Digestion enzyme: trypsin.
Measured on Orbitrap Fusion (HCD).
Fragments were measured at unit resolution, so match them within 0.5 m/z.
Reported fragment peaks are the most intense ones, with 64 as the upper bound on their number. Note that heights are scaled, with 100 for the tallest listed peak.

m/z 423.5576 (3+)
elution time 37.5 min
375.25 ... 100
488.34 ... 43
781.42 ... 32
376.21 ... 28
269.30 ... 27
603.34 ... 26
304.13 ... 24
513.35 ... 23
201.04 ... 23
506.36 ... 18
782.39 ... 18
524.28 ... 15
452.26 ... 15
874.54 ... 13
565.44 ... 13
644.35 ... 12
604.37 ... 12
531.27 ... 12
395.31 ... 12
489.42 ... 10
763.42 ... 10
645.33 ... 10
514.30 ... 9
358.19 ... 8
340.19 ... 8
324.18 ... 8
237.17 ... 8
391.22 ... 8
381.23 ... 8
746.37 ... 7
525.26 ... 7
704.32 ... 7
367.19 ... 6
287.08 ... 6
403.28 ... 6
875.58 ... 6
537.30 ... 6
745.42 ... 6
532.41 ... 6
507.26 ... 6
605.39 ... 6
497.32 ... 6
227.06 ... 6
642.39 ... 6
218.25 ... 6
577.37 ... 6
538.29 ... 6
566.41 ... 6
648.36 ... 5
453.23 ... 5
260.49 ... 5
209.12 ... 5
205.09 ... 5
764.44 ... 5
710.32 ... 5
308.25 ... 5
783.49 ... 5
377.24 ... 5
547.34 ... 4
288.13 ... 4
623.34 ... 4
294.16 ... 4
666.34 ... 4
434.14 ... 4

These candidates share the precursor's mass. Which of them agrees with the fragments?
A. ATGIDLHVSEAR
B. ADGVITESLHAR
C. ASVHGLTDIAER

Selected: C, ASVHGLTDIAER. The counts of b and y ions that match are 2 for A, 2 for B and 15 for C.

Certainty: confident
What each peak is: y2+ 304.13 | y3-NH3+ 358.19 | y3+ 375.25 | y3+ 13C 376.21 | b8++ 391.22 | b4+ 395.31 | b5+ 452.26 | b5+ 13C 453.23 | y4+ 488.34 | y4+ 13C 489.42 | y9++ 506.36 | b6+ 565.44 | b6+ 13C 566.41 | y5+ 603.34 | y5+ 13C 604.37 | b7-H2O+ 648.36 | b7+ 666.34 | y6+ 704.32 | b8-H2O+ 763.42 | b8-H2O+ 13C 764.44 | b8+ 781.42 | b8+ 13C 782.39 | y8+ 874.54 | y8+ 13C 875.58